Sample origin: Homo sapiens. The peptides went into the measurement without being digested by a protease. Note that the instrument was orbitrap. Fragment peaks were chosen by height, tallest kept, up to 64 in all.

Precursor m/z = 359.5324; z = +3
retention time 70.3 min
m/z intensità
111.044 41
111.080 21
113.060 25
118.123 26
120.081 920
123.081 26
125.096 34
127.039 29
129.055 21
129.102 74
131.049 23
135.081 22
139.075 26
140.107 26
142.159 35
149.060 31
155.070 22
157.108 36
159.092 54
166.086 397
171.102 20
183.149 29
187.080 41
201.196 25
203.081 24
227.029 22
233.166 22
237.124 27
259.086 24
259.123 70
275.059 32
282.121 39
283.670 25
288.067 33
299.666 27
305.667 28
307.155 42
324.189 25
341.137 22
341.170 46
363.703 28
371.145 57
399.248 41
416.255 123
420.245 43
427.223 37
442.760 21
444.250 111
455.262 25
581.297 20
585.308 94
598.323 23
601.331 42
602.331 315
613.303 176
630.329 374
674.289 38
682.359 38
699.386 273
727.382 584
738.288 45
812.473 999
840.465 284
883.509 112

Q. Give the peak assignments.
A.
mz,ion
166.086,y(1) +F
237.124,y(2) +A
157.108,b(2)++ +RR
444.250,b(3) +M
630.329,b(4) +W
727.382,b(5) +P
840.465,b(6) +L
427.223,b(3)-NH3
613.303,b(4)-NH3
307.155,b(4)-NH3++
416.255,a(3)
602.331,a(4)
699.386,a(5)
812.473,a(6)
120.081,immonium F
159.092,immonium W

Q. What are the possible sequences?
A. RRMWPLAF
Posterior probability: 0.99

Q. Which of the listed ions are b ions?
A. b2, b3, b4, b5 and b6.

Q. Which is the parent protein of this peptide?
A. MICOS complex subunit MIC10 (MICOS10, Q5TGZ0), residues 38 to 45.